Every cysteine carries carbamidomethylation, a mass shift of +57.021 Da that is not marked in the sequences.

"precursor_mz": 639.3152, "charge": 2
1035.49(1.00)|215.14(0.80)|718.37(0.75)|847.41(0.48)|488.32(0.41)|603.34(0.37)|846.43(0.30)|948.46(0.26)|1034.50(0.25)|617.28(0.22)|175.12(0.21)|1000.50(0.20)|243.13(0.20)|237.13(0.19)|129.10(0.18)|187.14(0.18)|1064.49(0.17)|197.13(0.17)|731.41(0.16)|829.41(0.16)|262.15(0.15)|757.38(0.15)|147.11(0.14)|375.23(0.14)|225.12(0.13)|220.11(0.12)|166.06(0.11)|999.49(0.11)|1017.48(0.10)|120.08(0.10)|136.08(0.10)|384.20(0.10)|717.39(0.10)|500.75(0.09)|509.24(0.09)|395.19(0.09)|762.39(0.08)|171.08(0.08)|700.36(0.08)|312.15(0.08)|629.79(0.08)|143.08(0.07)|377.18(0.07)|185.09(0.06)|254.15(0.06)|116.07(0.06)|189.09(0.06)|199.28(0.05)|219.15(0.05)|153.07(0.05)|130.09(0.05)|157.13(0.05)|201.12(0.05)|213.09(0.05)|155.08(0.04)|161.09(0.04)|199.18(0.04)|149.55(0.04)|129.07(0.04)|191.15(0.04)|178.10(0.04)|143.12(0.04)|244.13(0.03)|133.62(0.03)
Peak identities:
161.09  internal-ST-CO
171.08  internal-ST-H2O
175.12  y1
189.09  internal-ST
201.12  internal-LS
215.14  a2
225.12  b2-H2O
243.13  b2
262.15  y2
312.15  b3-H2O
375.23  y3
488.32  y4
603.34  y5
700.36  y6-H2O
718.37  y6
829.41  y7-H2O
847.41  y7
948.46  y8
1017.48  y9-H2O
1035.49  y9
Assignment: ELSTEN[Deamidated]DILSR
Estimated probability: 99%
Other candidates: none
Modified residues: deamidation on N6; Formula: C52H88N14O23; Bond coverage: 9 of 10; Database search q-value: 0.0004; From protein: Leucine-rich repeat-containing protein 51 (g.16398, A0A1B6GS89); Location: 32-42

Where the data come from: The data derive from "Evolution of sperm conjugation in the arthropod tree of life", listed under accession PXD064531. The study traces how sperm conjugation evolved across arthropods and uses comparative proteomics of spermatostyles (sperm conjugate structures) from true bugs to test for molecular convergence with beetles. Spermatostyles pooled from several males were prepared in two replicate samples per species, each split into four gel slices. The sample: organism: Cuerna striata; material: spermatostyles (pooled from several males); extract: SDS-PAGE gel slice, in-gel tryptic digest; fraction: gel slice 3. Enzyme: trypsin. Acquisition instrument: Orbitrap Fusion Lumos.